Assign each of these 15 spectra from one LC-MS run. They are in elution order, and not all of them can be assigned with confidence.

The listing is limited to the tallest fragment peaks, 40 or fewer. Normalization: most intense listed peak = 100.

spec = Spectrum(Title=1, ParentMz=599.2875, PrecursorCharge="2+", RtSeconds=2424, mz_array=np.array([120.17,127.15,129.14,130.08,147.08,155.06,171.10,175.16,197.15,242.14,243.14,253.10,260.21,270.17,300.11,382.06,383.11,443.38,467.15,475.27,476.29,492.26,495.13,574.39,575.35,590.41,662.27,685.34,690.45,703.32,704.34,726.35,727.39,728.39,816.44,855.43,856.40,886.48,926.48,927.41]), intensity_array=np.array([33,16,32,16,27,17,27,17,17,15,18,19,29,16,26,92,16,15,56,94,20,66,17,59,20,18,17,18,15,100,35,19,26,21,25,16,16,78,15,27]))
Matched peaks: y1-18 129.14, y1 147.08, y2-18 242.14, y2-17 243.14, b2 253.10, y2 260.21, b3 382.06, b3 isotope 383.11, a4 467.15, y4 475.27, y4 isotope 476.29, b4 495.13, y5 574.39, y5 isotope 575.35, parent-18(2+) 590.41, y6-18 685.34, y6 703.32, y6 isotope 704.34, y7 816.44
Likeliest peptide: TC[Trioxidation]EIEVSQLK
Confidence: probable, 90%
Other contenders: none found
Modifications: trioxidation on C2
Calculated monoisotopic mass: 1196.5595 Da
Cleavages seen: 7 of 9
Order not fixed by the main ion series: T1-C2, S7-Q8

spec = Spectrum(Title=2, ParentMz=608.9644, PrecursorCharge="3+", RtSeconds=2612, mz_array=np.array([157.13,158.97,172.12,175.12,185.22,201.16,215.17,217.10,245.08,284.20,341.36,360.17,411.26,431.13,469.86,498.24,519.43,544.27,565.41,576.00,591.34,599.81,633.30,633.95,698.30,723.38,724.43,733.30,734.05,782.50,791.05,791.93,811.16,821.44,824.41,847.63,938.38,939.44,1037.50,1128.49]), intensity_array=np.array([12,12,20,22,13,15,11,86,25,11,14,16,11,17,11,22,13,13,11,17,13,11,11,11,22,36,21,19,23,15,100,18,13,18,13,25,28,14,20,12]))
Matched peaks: y1-18 157.13, y1 175.12, y3(2+) 201.16, a2 217.10, b2 245.08, b3 360.17, b4 431.13, y8(2+) 469.86, y4 498.24, y9(2+) 519.43, y15(3+) 565.41, y10(2+) 576.00, b11-18(2+) 591.34, y11(2+) 633.30, y12(2+) 698.30, y6 723.38, y6 isotope 724.43, y13(2+) 733.30, y14(2+) 791.05, y7 824.41, y15(2+) 847.63, y8 938.38, y8 isotope 939.44, y9 1037.50
Likeliest peptide: MLDAEDIVNTPKPD[Dehydrated]ER
Confidence: favoured, 65%
Other contenders: MLDAEDIVNTPKPDE[Dehydrated]R - outside chance, 25%

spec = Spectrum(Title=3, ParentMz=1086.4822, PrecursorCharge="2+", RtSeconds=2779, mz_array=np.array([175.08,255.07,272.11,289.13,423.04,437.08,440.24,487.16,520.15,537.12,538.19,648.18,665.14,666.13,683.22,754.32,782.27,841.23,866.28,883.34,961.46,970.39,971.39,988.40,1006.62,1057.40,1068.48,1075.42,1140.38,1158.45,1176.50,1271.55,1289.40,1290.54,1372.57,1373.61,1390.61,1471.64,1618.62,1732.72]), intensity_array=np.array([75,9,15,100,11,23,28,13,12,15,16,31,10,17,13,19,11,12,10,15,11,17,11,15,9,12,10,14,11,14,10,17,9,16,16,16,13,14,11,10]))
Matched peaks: y1 175.08, a3 or y2-17 272.11, y2 289.13, y3-17 423.04, b4 437.08, y3 440.24, b5-18 520.15, y4-17 537.12, b5 538.19, y5-18 665.14, y5-17 or y11(2+) 666.13, y5 683.22, b7 754.32, y6 782.27, b8 841.23, y7-17 866.28, y7 883.34, b9-18 970.39, b9-18 isotope 971.39, b9 988.40, b10-18 1057.40, b10 1075.42, b11-18 1158.45, b11 1176.50, b12-18 1271.55, b13-18 1372.57, b13 1390.61, b14-18 1471.64, b15 1618.62, b16 1732.72
Likeliest peptide: ADIHTTDSFSTLTVENC[Trioxidation]NR
Confidence: probable, 90%
Other contenders: none found
Modifications: trioxidation on C17
Calculated monoisotopic mass: 2170.9437 Da
Cleavages seen: 14 of 18
Order not fixed by the main ion series: A1-H4, T6-D7

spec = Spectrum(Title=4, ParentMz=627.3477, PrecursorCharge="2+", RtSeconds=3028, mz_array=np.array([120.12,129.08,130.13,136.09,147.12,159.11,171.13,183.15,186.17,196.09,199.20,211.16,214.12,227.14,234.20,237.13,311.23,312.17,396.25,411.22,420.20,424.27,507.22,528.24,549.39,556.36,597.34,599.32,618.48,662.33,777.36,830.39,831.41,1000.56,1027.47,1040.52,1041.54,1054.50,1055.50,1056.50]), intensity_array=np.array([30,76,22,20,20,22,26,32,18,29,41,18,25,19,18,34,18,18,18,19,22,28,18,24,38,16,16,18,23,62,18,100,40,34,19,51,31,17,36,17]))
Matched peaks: y1-18 129.08, y1 147.12, imm(W) 159.11, a2 186.17, b2-18 196.09, b2 214.12, y2 234.20, b3 311.23, a4 396.25, y3 420.20, b4 424.27, y7 830.39, y7 isotope 831.41, y9 1040.52, y9 isotope 1041.54
Likeliest peptide: [Formyl]-GKPIPDVVWSK
Confidence: uncertain, 60%
Other contenders: GK[Formyl]PIPDVVWSK - outside chance, 20%; anything else - outside chance, 20%

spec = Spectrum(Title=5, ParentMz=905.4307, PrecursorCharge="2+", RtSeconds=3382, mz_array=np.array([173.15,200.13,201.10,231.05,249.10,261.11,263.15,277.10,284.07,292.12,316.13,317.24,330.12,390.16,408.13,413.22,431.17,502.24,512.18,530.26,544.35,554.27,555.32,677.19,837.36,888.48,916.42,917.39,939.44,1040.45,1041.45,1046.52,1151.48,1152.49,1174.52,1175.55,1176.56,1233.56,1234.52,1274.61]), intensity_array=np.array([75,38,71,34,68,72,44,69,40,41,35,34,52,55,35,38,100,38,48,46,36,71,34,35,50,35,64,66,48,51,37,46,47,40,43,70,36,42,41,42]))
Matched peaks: y2-18 200.13, a2 249.10, b2 277.10, b3-18 390.16, b3 408.13, y5 544.35, y9 916.42, y11 1174.52
Likeliest peptide: EFMEVEEGTN[Deamidated]VNIVAK
Confidence: favoured, 65%
Other contenders: anything else - outside chance, 35%

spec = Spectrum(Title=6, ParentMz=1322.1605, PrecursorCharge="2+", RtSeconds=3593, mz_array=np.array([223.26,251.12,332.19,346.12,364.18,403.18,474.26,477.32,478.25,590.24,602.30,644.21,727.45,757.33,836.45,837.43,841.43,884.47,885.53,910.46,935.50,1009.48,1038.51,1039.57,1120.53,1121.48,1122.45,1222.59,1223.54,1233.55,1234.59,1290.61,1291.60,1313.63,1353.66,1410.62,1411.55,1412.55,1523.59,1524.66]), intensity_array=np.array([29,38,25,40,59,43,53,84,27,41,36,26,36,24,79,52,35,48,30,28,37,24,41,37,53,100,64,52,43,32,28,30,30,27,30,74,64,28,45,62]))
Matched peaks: a2 223.26, b2 251.12, y3 332.19, b3-18 346.12, b3 364.18, y4 403.18, y5 474.26, b4 477.32, b4 isotope 478.25, b5 590.24, y6 602.30, b6 727.45, y8 836.45, y8 isotope 837.43, b7 841.43, y9 935.50, b9 1120.53, y11 1121.48, y11 isotope 1122.45, y12 1222.59, y12 isotope 1223.54, b10 1233.55, b10 isotope 1234.59, b11 1290.61, b11 isotope 1291.60, y13 1353.66, y14 1410.62, y14 isotope 1411.55, y15 1523.59
Likeliest peptide: HILILHNC[Trioxidation]QLGMTGEVSFQAANAK
Confidence: probable, 85%
Other contenders: anything else - outside chance, 15%
Modifications: trioxidation on C8
Calculated monoisotopic mass: 2642.2945 Da
Cleavages seen: 17 of 23
Order not fixed by the main ion series: H1-I2, C8-Q9, G14-E15, S17-F18, N22-K24

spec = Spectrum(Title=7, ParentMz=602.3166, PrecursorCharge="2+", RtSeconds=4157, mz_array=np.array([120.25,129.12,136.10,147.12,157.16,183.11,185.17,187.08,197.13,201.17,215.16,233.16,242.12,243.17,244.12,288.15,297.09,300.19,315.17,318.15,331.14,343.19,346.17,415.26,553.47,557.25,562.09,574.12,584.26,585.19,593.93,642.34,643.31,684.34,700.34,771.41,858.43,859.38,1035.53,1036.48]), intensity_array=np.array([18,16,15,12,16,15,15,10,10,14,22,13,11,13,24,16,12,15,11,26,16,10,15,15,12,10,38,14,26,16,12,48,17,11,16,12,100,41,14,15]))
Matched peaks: y1-18 129.12, y1 147.12, b2 233.16, y2 244.12, a3 318.15, y3 331.14, b3 346.17, b4-18 or y4-17 415.26, b5 562.09, y6 642.34, y6 isotope 643.31, y7 771.41, y8 858.43, y8 isotope 859.38
Likeliest peptide: [Formyl]-FGISEPLTSPK
Confidence: favoured, 80%
Other contenders: anything else - outside chance, 20%

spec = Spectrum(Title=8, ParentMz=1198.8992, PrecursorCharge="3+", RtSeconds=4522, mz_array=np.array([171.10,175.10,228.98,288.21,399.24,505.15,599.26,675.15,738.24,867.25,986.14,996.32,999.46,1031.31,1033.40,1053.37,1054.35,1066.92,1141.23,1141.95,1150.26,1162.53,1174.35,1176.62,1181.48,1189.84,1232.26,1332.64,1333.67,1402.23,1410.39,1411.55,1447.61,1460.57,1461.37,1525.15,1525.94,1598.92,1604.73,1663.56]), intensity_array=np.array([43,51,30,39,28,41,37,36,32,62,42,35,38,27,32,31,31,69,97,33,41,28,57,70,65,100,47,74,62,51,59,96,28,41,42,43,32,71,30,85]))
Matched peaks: b2 171.10, y1 175.10, b4 399.24, b6 675.15, y16(2+) 1031.31, y8 1033.40, y17(2+) 1066.92, b29(3+) 1141.23, y9 1162.53, y19(2+) 1174.35, y11 1332.64, y11 isotope 1333.67, y23(2+) 1411.55, y12 1447.61, y24(2+) 1460.57, y25(2+) 1525.15, y26(2+) 1598.92, y27(2+) 1663.56
Likeliest peptide: AVVEFEVN[Deamidated]EDDVDAHWYKDGIEINFQVQER
Confidence: uncertain, 50%
Other contenders: AVVEFEVNEDDVDAHWYKDGIEINFQVQER as its M+1 isotope - uncertain, 40%

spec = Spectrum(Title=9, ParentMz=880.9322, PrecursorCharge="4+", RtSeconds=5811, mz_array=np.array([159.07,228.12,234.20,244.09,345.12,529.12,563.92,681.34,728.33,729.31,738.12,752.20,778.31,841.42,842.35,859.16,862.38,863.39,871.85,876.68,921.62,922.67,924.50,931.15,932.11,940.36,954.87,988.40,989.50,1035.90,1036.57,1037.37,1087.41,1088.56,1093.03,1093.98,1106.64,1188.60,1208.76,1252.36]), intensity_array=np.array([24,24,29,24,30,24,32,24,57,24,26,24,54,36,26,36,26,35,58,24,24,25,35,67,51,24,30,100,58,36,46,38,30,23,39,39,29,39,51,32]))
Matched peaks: b2 228.12, b10(2+) 563.92, b6-17 681.34, y6 728.33, y6 isotope 729.31, b21(3+) 778.31, y7 841.42, y15(2+) or b15(2+) 859.16, b17(2+) 931.15, b8 940.36, y8 988.40, y8 isotope 989.50, b19(2+) 1035.90, y9 1087.41, y9 isotope 1088.56, b20(2+) 1093.03, y10 1188.60
Likeliest peptide: LNVKNEELDAMMKEASGPINFTVFLTM[Oxidation]FGEK as its M+1 isotope
Confidence: outside chance, 30%
Other contenders: LNVKNEELDAMMKEASGPIN[Deamidated]FTVFLTM[Oxidation]FGEK - outside chance, 30%; LNVKN[Deamidated]EELDAMMKEASGPINFTVFLTM[Oxidation]FGEK - outside chance, 10%; anything else - outside chance, 30%

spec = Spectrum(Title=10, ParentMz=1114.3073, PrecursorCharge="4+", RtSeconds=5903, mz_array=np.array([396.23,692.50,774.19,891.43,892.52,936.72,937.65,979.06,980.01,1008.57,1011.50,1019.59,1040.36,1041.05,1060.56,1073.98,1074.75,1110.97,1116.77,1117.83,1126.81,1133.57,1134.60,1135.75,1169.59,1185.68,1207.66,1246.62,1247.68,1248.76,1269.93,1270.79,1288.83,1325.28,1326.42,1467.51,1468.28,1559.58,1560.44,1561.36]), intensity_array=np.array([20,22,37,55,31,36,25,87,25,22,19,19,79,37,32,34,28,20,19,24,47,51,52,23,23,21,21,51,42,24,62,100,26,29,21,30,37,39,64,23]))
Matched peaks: y11(2+) 692.50, y12(2+) 774.19, y7 891.43, y7 isotope 892.52, y15(2+) 936.72, y8 1019.59, y17(2+) 1060.56, b22(2+) 1110.97, y9 1133.57, b11 1134.60, b11 isotope 1135.75, y19(2+) 1185.68, y10 1246.62, y10 isotope 1247.68, y21(2+) or b35(3+) 1269.93, y25(2+) 1467.51, y27(2+) 1559.58
Likeliest peptide: AGFEWNEDGAGTTPSPGLQPAHLTFPLDYHLNQPFIFVLR as its M+1 isotope
Confidence: probable, 90%
Other contenders: none found
Modifications: none
Calculated monoisotopic mass: 4452.1968 Da
Cleavages seen: 13 of 39
Order not fixed by the main ion series: A1-G11, P14-S15, P16-A21, T24-F25, P26-D28, P34-R40

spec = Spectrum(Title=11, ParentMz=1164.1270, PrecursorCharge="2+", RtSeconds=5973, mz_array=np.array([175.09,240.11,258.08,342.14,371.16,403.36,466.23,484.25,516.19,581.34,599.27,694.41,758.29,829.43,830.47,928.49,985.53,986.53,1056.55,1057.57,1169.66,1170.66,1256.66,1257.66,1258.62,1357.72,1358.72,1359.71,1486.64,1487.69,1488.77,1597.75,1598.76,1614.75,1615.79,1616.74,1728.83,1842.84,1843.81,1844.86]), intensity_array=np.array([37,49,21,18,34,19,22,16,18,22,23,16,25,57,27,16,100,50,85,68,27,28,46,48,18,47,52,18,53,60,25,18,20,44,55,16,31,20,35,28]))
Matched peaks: y1 175.09, b3-18 240.11, b3 258.08, b4 371.16, y3 403.36, b5-18 466.23, b5 484.25, y4 516.19, b6-18 581.34, b6 599.27, b7-18 694.41, y6 758.29, y7 829.43, y7 isotope 830.47, y8 928.49, y9 985.53, y9 isotope 986.53, y10 1056.55, y10 isotope 1057.57, y11 1169.66, y12 1256.66, y13 1357.72, y14 1486.64, y14 isotope 1487.69, y15-18 1597.75, y15-17 1598.76, y15 1615.79, y15 isotope 1616.74, y16 1728.83, y17 1843.81, y17 isotope 1844.86
Likeliest peptide: GTVLLDLQ[Deamidated]ETSLAGVANQLLDR
Confidence: favoured, 70%
Other contenders: anything else - outside chance, 30%

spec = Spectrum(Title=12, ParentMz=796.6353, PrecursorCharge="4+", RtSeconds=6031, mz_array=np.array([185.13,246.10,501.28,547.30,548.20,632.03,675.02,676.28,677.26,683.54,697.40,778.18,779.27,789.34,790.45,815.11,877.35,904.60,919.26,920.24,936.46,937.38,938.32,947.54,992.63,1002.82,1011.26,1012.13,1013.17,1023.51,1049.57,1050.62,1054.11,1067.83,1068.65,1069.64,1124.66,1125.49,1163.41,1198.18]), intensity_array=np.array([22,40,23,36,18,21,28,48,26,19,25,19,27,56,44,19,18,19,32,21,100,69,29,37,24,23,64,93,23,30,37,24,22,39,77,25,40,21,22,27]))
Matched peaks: y2 246.10, y4 547.30, b16(3+) 632.03, y5 676.28, y5 isotope 677.26, y6 789.34, b15(2+) 919.26, y7 936.46, y7 isotope 937.38, b16(2+) 947.54, b17(2+) 1011.26, y8 1049.57, y8 isotope 1050.62, b18(2+) 1067.83, b19(2+) 1124.66, b20(2+) 1198.18
Likeliest peptide: C[Trioxidation]DKYDIMHLRPMGDLGQLLFLEWDAR
Confidence: outside chance, 30%
Other contenders: anything else - favoured, 70%

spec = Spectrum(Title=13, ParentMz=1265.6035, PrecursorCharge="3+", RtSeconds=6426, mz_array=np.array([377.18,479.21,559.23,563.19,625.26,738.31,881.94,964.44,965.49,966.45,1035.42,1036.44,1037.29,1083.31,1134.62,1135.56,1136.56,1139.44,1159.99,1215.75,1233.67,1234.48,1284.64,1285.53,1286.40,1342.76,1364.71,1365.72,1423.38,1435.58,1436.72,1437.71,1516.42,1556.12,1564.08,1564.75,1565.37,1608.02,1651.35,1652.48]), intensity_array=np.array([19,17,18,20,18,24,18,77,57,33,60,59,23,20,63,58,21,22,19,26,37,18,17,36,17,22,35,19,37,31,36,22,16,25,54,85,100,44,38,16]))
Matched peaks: y3 377.18, b6-18 563.19, y5 625.26, y6 738.31, y8 964.44, y8 isotope 965.49, y9 1035.42, y19(2+) 1083.31, y10 1134.62, y20(2+) 1139.44, b21(2+) or y11-18 1215.75, y11 1233.67, y11 isotope 1234.48, y22(2+) 1285.53, y23(2+) 1342.76, y12 1364.71, y12 isotope 1365.72, y13 1435.58, y26(2+) 1564.75, y27(2+) 1608.02, y28(2+) 1651.35
Likeliest peptide: DSYGASSPWC[Carbamidomethyl]DYQLRPN[Deamidated]FTIAMVVAPELFTTEK
Confidence: favoured, 65%
Other contenders: DSYGASSPWC[Carbamidomethyl]DYQ[Deamidated]LRPNFTIAMVVAPELFTTEK - outside chance, 15%; anything else - outside chance, 20%

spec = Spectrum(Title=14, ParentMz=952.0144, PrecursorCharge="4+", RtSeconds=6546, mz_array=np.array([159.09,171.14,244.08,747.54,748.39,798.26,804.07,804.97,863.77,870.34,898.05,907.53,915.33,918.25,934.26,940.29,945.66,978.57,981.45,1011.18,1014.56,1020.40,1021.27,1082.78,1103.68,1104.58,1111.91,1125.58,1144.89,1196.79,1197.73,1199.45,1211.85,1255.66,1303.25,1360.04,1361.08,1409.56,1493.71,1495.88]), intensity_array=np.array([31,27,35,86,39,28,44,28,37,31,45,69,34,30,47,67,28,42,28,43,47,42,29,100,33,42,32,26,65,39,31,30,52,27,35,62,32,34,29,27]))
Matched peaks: imm(W) 159.09, b2 171.14, y13(2+) 747.54, y21(3+) 798.26, y14(2+) 804.07, y25(3+) 940.29, y18(2+) 1011.18, y27(3+) 1020.40, y20(2+) 1103.68, y29(3+) 1125.58, y21(2+) 1196.79, y32(3+) 1211.85, y23(2+) 1303.25, y24(2+) 1360.04, y25(2+) 1409.56, y13 1493.71
Likeliest peptide: GLSDGEWQLVLNVWGKVEADIPGHGQEVLIRLFK as its M+2 isotope
Confidence: probable, 85%
Other contenders: anything else - outside chance, 15%
Modifications: none
Calculated monoisotopic mass: 3802.0206 Da
Cleavages seen: 11 of 33
Order not fixed by the main ion series: G1-L2, S3-G5, E6-W7, Q8-L9, N12-V13, G15-K16, V17-D20, P22-K34

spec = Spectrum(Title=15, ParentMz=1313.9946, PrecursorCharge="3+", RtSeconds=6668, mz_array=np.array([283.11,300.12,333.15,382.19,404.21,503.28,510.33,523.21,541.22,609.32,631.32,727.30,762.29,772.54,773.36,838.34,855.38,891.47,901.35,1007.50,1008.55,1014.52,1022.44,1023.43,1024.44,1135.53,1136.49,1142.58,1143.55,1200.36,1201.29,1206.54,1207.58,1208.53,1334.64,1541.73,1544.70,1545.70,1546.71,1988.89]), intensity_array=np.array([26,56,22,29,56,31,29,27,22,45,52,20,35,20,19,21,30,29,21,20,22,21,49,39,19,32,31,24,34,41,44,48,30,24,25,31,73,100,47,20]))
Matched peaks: b3-17 283.11, b3 300.12, y3 333.15, y8(2+) or b4-17 382.19, y4 404.21, y5 503.28, y7 631.32, y8 762.29, y9 or b9-17 891.47, b10 1007.50, y10 1022.44, y10 isotope 1023.43, y11 1135.53, a11 or y22-18(2+) 1142.58, y23(2+) 1200.36, y12 1206.54, y12 isotope 1207.58, y13 1334.64, y15 1544.70
Likeliest peptide: AIDVPGQVQVYELQPSNLEADQPLQAIMEMGAVAADK as its M+1 isotope
Confidence: favoured, 80%
Other contenders: anything else - outside chance, 20%

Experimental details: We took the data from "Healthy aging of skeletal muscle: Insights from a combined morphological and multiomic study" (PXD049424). Sample source (organism): Homo sapiens. Proteolysis: trypsin. Fragment spectra were generated by HCD and measured on Orbitrap Fusion Lumos. Fragment tolerance: 0.5 m/z.